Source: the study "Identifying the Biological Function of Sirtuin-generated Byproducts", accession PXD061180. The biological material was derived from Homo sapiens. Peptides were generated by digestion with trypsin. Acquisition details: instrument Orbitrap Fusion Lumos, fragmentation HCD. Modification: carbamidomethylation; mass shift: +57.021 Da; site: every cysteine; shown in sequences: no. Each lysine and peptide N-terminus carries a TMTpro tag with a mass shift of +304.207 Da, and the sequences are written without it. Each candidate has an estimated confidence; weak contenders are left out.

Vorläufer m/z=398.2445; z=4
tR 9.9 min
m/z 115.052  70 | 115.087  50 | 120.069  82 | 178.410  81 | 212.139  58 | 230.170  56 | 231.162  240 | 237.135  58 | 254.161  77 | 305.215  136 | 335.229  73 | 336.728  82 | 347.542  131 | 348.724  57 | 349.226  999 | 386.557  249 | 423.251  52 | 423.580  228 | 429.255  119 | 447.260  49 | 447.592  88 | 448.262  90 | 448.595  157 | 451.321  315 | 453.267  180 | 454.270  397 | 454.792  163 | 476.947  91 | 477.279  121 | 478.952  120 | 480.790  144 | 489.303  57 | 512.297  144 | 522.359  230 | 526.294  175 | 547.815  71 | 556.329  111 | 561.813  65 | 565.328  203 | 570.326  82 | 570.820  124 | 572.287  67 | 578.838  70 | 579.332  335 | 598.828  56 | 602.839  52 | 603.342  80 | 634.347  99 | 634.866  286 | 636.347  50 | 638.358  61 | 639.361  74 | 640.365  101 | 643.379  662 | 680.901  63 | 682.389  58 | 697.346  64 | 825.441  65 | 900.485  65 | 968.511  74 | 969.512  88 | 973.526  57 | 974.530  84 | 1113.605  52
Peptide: RPRPPCAK
P(correct): 95%
Monoisotopic mass: 1588.9481 Da
Error: +0.5 ppm
Intensity explained: 31%
Bonds covered: 4 of 7
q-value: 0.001
From protein: La-related protein 1 (LARP1, Q6PKG0)
Residues: 55-62
Protein's organism: Homo sapiens
Observed mass: 1588.949 Da
Order taken from the database: P2-P5
Explained peaks: {"451.32": "y1 +K", "522.36": "y2 +A", "682.39": "y3 +C", "565.33": "y7²⁺", "231.16": "b1²⁺ +R", "454.79": "b5²⁺", "570.33": "b7²⁺ +CA", "349.23": "b3-NH3²⁺", "526.29": "b6-NH3²⁺", "561.81": "b7-NH3²⁺", "305.22": "whole tag"}